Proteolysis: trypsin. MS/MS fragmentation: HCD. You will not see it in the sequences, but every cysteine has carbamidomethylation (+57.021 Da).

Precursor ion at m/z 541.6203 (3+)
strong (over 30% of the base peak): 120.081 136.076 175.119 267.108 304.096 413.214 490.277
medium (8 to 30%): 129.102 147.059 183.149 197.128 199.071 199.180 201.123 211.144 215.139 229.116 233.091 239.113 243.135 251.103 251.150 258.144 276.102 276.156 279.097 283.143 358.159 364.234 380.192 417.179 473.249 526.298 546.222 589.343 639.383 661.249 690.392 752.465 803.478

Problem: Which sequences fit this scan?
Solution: CE[+14.0157]LEDPLIIIHEK (prob. 0.90)

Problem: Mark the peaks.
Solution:
- y3, 413.21
- b2, 304.10
- y4, 526.30
- y1-H2O, 129.10
- b3, 417.18
- y5, 639.38
- b5, 661.25
- y6, 752.47
- internal IIH, 364.23
- a2, 276.10
- y2, 276.16
- y2-H2O, 258.14
- b4, 546.22
- internal IHE, 380.19
- internal LED, 358.16

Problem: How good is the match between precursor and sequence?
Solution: Calculated m/z 541.6201 implies an error of +0.3 ppm.